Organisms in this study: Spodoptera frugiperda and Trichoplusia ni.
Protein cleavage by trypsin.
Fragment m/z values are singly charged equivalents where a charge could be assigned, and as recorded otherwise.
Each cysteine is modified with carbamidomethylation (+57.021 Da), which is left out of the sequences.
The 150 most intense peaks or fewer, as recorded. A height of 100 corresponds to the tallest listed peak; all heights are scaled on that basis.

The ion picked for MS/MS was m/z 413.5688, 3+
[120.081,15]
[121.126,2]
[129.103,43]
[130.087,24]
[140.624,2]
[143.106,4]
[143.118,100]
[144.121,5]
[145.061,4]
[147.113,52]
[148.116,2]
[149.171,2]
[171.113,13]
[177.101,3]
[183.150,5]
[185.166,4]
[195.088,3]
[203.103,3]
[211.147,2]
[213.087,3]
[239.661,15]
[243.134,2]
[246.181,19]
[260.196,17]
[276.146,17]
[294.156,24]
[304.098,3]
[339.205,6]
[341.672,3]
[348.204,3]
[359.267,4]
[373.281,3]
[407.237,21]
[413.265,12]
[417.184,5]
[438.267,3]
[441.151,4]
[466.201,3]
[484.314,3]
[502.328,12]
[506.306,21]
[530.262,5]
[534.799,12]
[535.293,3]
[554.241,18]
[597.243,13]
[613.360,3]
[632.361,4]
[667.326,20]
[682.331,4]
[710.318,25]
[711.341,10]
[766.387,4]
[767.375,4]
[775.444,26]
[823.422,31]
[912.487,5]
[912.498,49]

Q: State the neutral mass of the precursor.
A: (m/z − 1.00728) × 3 = 1237.685 Da.

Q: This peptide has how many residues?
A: It contains 12 residues.

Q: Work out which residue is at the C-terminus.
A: That is lysine (K).

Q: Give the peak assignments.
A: 147.113 = y1; 246.181 = y2; 359.267 = y3; 775.444 = y7; 912.498 = y8; 534.799 = y10++; 171.113 = b2; 129.103 = y1-H2O; 130.087 = y1-NH3; 143.118 = a2; 195.088 = int(HG); 294.156 = int(GVH); 304.098 = int(GDM); 417.184 = int(GDML); 144.121 = a2 M+1; 148.116 = y1 M+1

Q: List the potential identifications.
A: GLGVHGDMLLVK
Chance of being right: 0.99

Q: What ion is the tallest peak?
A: The identity of the m/z 143.118 peak is a2: the first 2 residues (GL), charge 1+, minus CO.